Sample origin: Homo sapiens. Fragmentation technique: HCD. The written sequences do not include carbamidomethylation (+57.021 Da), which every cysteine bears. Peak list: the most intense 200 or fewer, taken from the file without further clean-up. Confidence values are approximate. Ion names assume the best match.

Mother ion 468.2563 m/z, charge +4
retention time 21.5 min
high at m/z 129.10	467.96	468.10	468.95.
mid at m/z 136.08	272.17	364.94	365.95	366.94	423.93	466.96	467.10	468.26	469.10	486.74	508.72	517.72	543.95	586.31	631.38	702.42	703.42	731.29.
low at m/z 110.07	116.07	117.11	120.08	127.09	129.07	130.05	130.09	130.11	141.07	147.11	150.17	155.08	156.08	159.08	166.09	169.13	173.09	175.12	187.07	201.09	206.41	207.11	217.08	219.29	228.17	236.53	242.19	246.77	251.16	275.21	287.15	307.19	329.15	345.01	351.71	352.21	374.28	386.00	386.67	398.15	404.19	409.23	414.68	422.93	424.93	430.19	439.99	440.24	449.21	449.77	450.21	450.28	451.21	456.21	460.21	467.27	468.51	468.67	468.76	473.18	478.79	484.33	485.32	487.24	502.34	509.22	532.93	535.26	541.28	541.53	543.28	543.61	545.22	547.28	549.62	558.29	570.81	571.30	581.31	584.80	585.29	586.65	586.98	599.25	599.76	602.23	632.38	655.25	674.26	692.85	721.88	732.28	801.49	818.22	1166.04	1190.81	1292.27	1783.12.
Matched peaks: y_1-H2O at 129.10 | y_1-NH3 at 130.09 | y_1-H2O isotope at 130.11 | y_1 at 147.11 | b_2 at 242.19 | y_2 at 275.21 | y_5-H2O++ at 307.19 | internal AEQ at 329.15 | y_6++ at 351.71 | y_6++ isotope at 352.21 | y_3 at 374.28 | internal KGED at 430.19 | y_8++ at 449.77 | prec++++ at 468.26 | prec++++ isotope at 468.51 | y_4-H2O at 484.33 | y_4-NH3 at 485.32 | b_9++ at 486.74 | b_9++ isotope at 487.24 | y_4 at 502.34 | b_10++ at 535.26 | b_5 at 543.28 | y_15+++ at 543.61 | y_15+++ isotope at 543.95 | b_11++ at 584.80 | b_11++ isotope at 585.29 | y_16+++ at 586.31 | y_16+++ isotope at 586.65 | y_16+++ 2nd isotope at 586.98 | y_5 at 631.38 | y_5 isotope at 632.38 | y_6 at 702.42 | y_6 isotope at 703.42 | y_13++ at 721.88 | y_7 at 801.49
Likeliest peptide: IKGEDKDEGPVAEQVKK (0.99)
Molecular formula: C80H136N22O29
Mass error: +6.3 ppm
Share of listed intensity explained: 26%
Protein match: Ataxin-2-like protein (ATXN2L, Q8WWM7)
Protein positions: 640-656
Protein's organism: Homo sapiens
Observed mass: 1868.996 Da
Order not fixed by the main ion series: G3-E4, K6-G9